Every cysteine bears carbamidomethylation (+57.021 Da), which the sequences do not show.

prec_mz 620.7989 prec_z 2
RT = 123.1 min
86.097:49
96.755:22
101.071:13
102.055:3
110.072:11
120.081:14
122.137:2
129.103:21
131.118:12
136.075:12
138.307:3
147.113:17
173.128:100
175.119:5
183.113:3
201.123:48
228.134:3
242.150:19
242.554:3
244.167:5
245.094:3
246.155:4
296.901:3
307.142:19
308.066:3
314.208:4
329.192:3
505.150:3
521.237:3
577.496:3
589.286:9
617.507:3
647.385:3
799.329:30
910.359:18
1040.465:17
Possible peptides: {"TVLQYDDVCK": "99%"}
Mods: only the fixed ones
Elemental formula: C53H85N13O19S
Bonds covered: 6 of 9
Measured neutral mass: 1239.583 Da
Peak assignments:
86.097:49 <immonium L/I>
96.755:22 <?>
101.071:13 <immonium Q>
102.055:3 <?>
110.072:11 <?>
120.081:14 <?>
122.137:2 <?>
129.103:21 <y1-H2O>
131.118:12 <?>
136.075:12 <immonium Y>
138.307:3 <?>
147.113:17 <y1>
173.128:100 <a2>
175.119:5 <?>
183.113:3 <b2-H2O>
201.123:48 <b2>
228.134:3 <?>
242.150:19 <int(LQ)>
242.554:3 <?>
244.167:5 <?>
245.094:3 <?>
246.155:4 <?>
296.901:3 <?>
307.142:19 <y2>
308.066:3 <?>
314.208:4 <b3>
329.192:3 <?>
505.150:3 <?>
521.237:3 <y4>
577.496:3 <?>
589.286:9 <?>
617.507:3 <?>
647.385:3 <?>
799.329:30 <y6>
910.359:18 <y7-NH3>
1040.465:17 <y8>

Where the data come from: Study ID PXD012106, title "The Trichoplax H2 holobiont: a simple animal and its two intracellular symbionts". Source organism: Trichoplax sp. H2. Sample details: material: whole animals. Protein digestion was performed with trypsin. Instrument: Q Exactive, HCD.